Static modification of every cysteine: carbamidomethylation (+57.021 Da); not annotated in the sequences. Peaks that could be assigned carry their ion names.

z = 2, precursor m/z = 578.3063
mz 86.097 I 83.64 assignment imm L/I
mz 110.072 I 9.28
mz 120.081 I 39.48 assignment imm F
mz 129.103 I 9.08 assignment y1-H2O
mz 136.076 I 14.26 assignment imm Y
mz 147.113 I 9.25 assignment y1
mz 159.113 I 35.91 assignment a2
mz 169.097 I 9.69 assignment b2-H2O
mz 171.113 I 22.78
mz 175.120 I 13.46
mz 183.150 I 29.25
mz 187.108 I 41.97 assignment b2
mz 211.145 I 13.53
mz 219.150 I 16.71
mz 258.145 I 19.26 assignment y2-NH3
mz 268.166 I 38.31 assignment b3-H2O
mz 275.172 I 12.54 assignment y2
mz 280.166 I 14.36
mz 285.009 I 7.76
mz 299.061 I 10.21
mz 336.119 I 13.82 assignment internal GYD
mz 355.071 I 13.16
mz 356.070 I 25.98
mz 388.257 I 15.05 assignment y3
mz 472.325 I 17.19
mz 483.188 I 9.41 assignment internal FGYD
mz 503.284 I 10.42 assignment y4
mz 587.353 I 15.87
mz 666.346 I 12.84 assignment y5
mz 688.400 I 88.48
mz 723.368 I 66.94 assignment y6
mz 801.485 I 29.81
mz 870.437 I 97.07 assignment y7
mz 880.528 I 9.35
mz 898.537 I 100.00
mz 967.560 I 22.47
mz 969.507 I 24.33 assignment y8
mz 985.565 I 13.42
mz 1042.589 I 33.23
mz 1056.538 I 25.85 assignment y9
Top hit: VSVFGYDLQK
Confidence: near certain, 99%
Elemental formula: C54H82N12O16
Precursor mass error: +0.8 ppm
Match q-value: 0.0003

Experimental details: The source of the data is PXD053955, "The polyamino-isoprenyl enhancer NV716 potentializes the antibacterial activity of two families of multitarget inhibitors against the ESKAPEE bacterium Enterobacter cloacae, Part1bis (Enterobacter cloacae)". This one is from Enterobacter cloacae. Recorded for this sample: strain: ATCC 23355; material: cell lysate; extract: streptavidin enrichment of click-labelled proteins. The sample was digested using trypsin. The mass spectrometer was Q Exactive Plus. Where isotope peaks gave a fragment's charge, it was converted to its singly charged m/z.